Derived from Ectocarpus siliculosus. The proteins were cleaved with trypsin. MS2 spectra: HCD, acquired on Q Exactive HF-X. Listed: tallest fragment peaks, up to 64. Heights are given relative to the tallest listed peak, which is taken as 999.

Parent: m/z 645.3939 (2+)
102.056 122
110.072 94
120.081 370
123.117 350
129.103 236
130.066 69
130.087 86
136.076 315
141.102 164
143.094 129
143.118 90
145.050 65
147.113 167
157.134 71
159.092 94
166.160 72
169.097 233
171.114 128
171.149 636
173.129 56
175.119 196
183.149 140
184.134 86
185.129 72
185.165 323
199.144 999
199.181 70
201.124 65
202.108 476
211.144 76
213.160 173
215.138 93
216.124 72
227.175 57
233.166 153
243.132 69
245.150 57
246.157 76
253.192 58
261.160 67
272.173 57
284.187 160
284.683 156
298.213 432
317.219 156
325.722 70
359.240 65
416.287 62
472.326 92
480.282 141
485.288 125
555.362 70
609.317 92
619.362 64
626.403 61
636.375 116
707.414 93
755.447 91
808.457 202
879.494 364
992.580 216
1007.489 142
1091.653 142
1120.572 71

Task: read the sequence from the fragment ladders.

A precursor at m/z 645.3939 with charge 2+ means a neutral mass of 1288.773 Da.

The y series goes from the C-terminus, and its starting value is water plus a proton (19.018):
y1 147.113: +128.095 = K
y3 317.219: +170.106 = a gap that may be A + V, or G + L/I (this step gives no order)
y4 480.282: +163.063 = Y
y? 636.375: +156.093 = a gap that may be R, or G + V (this step gives no order)
y? 707.414: +71.039 = A
y? 808.457: +101.043 = T
y? 879.494: +71.037 = A
y? 992.580: +113.086 = L/I
y? 1091.653: +99.073 = V
Last y ion to MH+: 198.13 = a gap consistent with V + V

b ladder from the N-terminus, baseline proton = 1.007:
b2 199.144: +198.137 = a gap consistent with V + V
b3 298.213: +99.069 = V

Result: {198.137}VLATA{156.093}Y{170.106}K, incomplete where a mass is shown. L stands for leucine or isoleucine, which have the same mass.

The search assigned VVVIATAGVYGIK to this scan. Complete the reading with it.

198.137: VV, 198.137 by calculation
156.093: GV, 156.090 by calculation
170.106: GI, 170.106 by calculation
The peptide's calculated mass is 1288.775 Da.

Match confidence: confident
Fragment matches: 147.113 = y(1) | 317.219 = y(3) | 480.282 = y(4) | 636.375 = y(6) | 707.414 = y(7) | 808.457 = y(8) | 879.494 = y(9) | 992.580 = y(10) | 1091.653 = y(11) | 199.144 = b(2) | 298.213 = b(3) | 129.103 = y(1)-H2O | 130.087 = y(1)-NH3 | 171.149 = a(2) | 136.076 = imm. Y